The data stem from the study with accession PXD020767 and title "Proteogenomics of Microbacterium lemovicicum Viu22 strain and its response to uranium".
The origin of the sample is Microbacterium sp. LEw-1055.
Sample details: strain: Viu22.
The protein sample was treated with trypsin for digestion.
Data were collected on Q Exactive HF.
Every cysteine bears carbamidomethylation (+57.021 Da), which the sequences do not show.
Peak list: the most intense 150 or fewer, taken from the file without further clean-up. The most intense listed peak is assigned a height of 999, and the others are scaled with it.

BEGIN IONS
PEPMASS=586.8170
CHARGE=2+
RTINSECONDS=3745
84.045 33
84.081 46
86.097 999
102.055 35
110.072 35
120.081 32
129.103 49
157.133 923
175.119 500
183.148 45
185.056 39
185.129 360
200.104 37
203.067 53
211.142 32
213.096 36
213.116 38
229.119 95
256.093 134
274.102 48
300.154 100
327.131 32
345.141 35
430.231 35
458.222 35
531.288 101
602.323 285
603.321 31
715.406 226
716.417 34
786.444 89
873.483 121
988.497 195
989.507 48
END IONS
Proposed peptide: ALDSALAQIDR (prob. 99%)
PTMs: none
Molecular formula: C49H85N15O18
Share of listed intensity explained: 90%
Cleavages seen: 7 of 10
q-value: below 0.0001
Observed mass: 1171.619 Da
Order taken from the database: A1-L2, Q8-D10
What each peak is: y1 at 175.119, y4 at 531.288, y5 at 602.323, y6 at 715.406, y7 at 786.444, y8 at 873.483, y9 at 988.497, b2 at 185.129, b3 at 300.154, b5 at 458.222, a2 at 157.133, a5 at 430.231, internal DS-H2O at 185.056, internal AQ at 200.104, internal DS at 203.067, internal LD at 229.119, internal DSA-H2O at 256.093, internal DSA at 274.102, imm. Q-NH3 at 84.045, imm. L/I at 86.097, y9 iso1 at 989.507